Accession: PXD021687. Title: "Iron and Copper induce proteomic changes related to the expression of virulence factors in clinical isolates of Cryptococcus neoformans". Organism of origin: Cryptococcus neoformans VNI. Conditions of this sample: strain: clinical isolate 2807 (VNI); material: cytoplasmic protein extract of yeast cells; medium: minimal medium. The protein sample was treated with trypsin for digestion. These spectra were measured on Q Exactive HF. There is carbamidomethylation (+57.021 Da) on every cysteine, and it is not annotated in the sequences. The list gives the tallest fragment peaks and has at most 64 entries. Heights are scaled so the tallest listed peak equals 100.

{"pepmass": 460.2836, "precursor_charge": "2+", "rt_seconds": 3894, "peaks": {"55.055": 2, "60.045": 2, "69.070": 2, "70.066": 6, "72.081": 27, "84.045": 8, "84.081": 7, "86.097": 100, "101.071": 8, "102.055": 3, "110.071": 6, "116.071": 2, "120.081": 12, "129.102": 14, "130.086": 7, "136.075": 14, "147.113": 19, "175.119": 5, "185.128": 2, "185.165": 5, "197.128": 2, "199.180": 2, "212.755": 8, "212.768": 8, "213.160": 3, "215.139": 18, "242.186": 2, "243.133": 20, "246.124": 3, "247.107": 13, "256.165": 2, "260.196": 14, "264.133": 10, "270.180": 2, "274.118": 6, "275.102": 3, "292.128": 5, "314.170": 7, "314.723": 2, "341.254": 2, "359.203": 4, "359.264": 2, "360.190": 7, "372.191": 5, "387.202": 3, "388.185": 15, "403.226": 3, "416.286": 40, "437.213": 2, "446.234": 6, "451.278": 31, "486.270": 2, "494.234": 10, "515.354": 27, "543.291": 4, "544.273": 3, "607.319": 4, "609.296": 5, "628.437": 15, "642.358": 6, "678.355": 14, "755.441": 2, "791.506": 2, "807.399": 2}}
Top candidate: QYIVGVLK (firm, 99%)
Mods: none | Chemical formula: C44H74N10O11 | Cleavages seen: 7 of 7 | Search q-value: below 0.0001 | From protein: NAD-specific glutamate dehydrogenase (CNAG_00879, J9VU39) | Precursor neutral mass: 918.553 Da | Residues whose order the peaks leave open: none
Peak labels: 72.081 -> imm. V, 84.045 -> imm. Q-NH3, 84.081 -> imm. K-NH3, 86.097 -> imm. L/I, 101.071 -> a1, 129.102 -> y1-H2O, 130.086 -> y1-NH3, 136.075 -> imm. Y, 147.113 -> y1, 185.165 -> internal IV-CO, 213.160 -> internal IV, 242.186 -> y2-H2O, 256.165 -> internal VGV, 260.196 -> y2, 264.133 -> a2, 270.180 -> internal IVG, 274.118 -> b2-H2O, 275.102 -> b2-NH3, 292.128 -> b2, 314.723 -> y6++, 341.254 -> y3-H2O, 359.264 -> y3, 387.202 -> b3-H2O, 388.185 -> b3-NH3, 416.286 -> y4, 451.278 -> precursor-H2O++, 486.270 -> b4-H2O, 515.354 -> y5, 543.291 -> b5-H2O, 544.273 -> b5-NH3, 628.437 -> y6, 642.358 -> b6-H2O, 755.441 -> b7-H2O, 791.506 -> y7
Probably co-isolated: LEALGFDR (2+), giving 175.119 -> y1, 243.133 -> b2, 314.170 -> b3, 437.213 -> y3, 494.234 -> y4, 607.319 -> y5, 678.355 -> y6, 807.399 -> y7